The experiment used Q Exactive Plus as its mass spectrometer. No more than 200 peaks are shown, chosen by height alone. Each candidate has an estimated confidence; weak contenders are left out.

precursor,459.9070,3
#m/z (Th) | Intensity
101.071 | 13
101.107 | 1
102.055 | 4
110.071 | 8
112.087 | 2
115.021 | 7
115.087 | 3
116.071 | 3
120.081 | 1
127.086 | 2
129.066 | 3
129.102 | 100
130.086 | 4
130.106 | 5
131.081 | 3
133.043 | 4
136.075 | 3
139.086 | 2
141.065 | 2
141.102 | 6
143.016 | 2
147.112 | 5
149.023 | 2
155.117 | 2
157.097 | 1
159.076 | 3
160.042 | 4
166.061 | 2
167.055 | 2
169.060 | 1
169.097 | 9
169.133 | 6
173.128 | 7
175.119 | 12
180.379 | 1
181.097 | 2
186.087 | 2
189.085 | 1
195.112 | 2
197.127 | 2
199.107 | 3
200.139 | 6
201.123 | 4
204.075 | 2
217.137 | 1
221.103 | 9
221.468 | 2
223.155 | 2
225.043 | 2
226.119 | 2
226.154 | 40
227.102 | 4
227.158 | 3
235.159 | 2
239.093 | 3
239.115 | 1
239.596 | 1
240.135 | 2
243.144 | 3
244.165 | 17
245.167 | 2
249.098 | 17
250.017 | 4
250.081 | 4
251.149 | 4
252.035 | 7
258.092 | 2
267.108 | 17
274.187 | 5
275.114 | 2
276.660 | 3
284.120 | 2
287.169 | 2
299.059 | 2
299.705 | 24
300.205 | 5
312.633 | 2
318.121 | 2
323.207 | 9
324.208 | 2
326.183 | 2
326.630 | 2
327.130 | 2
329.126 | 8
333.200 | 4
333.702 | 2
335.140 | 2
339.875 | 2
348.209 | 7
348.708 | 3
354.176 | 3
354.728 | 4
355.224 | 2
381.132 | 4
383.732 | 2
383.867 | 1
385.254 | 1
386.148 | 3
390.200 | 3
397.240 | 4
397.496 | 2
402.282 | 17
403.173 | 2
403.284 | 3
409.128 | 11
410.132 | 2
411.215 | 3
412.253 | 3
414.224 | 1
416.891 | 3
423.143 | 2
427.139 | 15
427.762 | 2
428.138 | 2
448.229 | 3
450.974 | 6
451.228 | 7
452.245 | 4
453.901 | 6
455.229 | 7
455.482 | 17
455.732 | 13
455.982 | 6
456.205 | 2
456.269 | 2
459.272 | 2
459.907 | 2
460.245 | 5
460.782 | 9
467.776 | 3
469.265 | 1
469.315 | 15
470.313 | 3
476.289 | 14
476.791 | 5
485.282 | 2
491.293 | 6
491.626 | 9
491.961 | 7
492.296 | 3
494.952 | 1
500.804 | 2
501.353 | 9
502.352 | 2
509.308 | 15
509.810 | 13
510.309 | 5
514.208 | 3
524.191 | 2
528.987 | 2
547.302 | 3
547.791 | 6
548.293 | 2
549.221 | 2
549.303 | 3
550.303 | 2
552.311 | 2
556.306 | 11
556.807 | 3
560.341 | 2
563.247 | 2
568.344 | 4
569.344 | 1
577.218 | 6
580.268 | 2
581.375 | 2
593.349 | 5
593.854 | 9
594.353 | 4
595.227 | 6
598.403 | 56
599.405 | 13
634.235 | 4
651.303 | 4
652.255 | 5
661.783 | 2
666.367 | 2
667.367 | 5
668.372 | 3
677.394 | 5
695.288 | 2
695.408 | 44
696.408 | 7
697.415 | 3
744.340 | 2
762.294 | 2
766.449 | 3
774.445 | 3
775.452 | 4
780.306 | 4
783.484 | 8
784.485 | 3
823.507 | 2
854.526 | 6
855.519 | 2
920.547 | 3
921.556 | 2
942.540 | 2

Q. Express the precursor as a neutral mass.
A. Neutral mass: 1376.699 Da; formula: (m/z − 1.00728) × 3.

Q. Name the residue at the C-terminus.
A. Arginine [R].

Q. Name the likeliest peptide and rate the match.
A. {"EHC(+57.02)PAGQPVKVR": "99%"}

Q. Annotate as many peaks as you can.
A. imm. Q at 101.071; imm. K at 101.107; a1 at 102.055; imm. H at 110.071; imm. R-17 at 112.087; imm. C(cam) at 133.043; y1 at 175.119; int(PAG) at 226.119; a2 at 239.115; b2-18 at 249.098; b2 at 267.108; y2 at 274.187; y5^2 at 299.705; y5^2+i at 300.205; b6^2 at 326.630; b6^2+i at 327.130; int(C(+57.02)PA) at 329.126; int(PAGQ) at 354.176; y6-17^2 at 355.224; y7-17^2 at 383.732; y3-17 at 385.254; int(C(+57.02)PAG) at 386.148; y3 at 402.282; y3+i at 403.284; b3-18 at 409.128; b3-18+i at 410.132; y11^3 at 416.891; b3 at 427.139; y8^2 at 427.762; b3+i at 428.138; int(PAGQP) at 451.228; precursor-18^3 at 453.901; precursor^3 at 459.907; y9-17^2 at 467.776; y9^2 at 476.289; y9^2+i at 476.791; y4 at 501.353; y4+i at 502.352; b4 at 524.191; y10-17^2 at 547.791; y10-17^2+i at 548.293; int(PAGQPV) at 550.303; y10^2 at 556.306; y10^2+i at 556.807; b5-18 at 577.218; y5-17 at 581.375; b5 at 595.227; y5 at 598.403; y5+i at 599.405; b6-18 at 634.235; b6 at 652.255; b7-18 at 762.294; y7-17 at 766.449; b7 at 780.306; y7 at 783.484; y7+i at 784.485; y8 at 854.526; y8+i at 855.519